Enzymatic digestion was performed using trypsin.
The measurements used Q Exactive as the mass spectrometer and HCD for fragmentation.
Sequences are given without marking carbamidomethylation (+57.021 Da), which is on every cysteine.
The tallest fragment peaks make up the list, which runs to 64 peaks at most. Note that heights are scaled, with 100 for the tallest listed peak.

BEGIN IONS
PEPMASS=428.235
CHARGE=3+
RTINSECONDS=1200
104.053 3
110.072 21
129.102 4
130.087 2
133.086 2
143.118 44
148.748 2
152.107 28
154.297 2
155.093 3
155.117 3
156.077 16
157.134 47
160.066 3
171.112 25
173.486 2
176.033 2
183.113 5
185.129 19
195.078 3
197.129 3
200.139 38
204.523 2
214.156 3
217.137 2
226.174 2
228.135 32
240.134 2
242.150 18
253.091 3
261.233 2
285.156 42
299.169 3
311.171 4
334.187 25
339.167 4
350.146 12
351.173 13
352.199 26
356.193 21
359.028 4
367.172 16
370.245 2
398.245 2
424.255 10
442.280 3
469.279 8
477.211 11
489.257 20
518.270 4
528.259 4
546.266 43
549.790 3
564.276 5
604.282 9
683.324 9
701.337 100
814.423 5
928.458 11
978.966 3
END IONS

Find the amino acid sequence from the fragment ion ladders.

The precursor sits at m/z 428.235 with charge 3+, so the neutral mass is 1281.683 Da.

y ladder, read from the C-terminal end, beginning with water plus a proton (19.018):
y1 156.077: +137.059 = H
y ion 352.199: +196.122 = possibly P + V
y ion 489.257: +137.058 = H
y ion 604.282: +115.025 = D
y ion 701.337: +97.055 = P
y ion 814.423: +113.086 = L/I
y ion 928.458: +114.035 = N
Beyond the last y ion, up to the whole peptide (MH+): 354.23 = residues not identified by this step

b ladder as read from the N-terminus, with a proton (1.007) as the base:
b2 185.129: +184.122 = possibly A + L/I
b3 242.150: +57.021 = G
b5 469.279: +227.129 = possibly A + R, or L/I + N, or Q + V

From b 242.150, y 928.458 and the neutral mass: 113.09 = L/I

Together the steps give [184.122]GLNLPDH[196.122]H, with each open stretch written as its mass. Each L may be isoleucine.

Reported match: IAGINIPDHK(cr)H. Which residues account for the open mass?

184.122 Da is IA, whose residues add up to 184.121.
196.122 Da is K(cr), whose residues add up to 196.121.
Whole peptide: calculated 1281.683 Da, measured 1281.683.

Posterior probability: 90%
Fragment assignments:
701.34,y5
157.13,a2
143.12,int GI-CO
546.27,int PDHK(cr)
285.16,int GIN
200.14,int IN-CO
228.14,int IN
352.20,y2
171.11,int GI
334.19,y2-H2O
356.19,int AGIN
110.07,immonium H
489.26,y3
185.13,b2
242.15,b3
156.08,y1
351.17,y5(2+)
350.15,int PDH
928.46,y7
683.32,y5-H2O
604.28,y4
469.28,b5
814.42,y6
549.79,y9(2+)
214.16,a3